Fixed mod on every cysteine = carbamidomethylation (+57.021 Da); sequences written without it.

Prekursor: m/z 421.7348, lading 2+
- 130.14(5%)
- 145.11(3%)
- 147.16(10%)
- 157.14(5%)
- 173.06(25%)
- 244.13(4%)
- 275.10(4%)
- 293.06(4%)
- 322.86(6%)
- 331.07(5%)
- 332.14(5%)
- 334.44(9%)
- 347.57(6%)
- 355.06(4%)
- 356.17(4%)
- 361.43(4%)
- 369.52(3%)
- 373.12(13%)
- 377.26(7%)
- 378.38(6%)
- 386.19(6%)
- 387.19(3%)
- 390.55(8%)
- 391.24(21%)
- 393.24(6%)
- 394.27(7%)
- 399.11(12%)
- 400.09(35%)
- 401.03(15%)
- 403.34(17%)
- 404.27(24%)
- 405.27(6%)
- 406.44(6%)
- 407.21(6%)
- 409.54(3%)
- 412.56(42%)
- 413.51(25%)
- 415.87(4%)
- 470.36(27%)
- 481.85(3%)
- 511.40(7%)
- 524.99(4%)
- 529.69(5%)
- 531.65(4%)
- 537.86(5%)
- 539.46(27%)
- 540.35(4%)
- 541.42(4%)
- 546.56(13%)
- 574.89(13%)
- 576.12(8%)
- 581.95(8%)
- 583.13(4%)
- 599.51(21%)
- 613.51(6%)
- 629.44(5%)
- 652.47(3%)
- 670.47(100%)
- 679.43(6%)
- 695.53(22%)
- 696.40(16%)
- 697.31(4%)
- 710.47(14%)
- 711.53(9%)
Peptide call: [Carbamyl]-EAEPLLK
Estimated confidence: high
PTMs: carbamylation on the N-terminus; Formula: C37H63N9O13; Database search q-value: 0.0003; Species: Bacillus subtilis
Interpreted peaks:
670.47 → y6
412.56 → prec-18^2+
470.36 → y4
173.06 → b1
599.51 → y5
696.40 → b6
373.12 → b3
147.16 → y1
130.14 → y1-17
697.31 → b6 iso1
244.13 → b2
145.11 → a1
652.47 → y6-18

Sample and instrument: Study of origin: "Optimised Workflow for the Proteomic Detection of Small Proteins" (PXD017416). The sample comes from Bacillus subtilis subsp. subtilis str. 168. Recorded for this sample: strain: 168 trp+; material: cells; extract: Lys-C digest; method: LTQ Orbitrap Elite, CID. Fragmented by CID. MS2 resolution: low (0.5 m/z tolerance).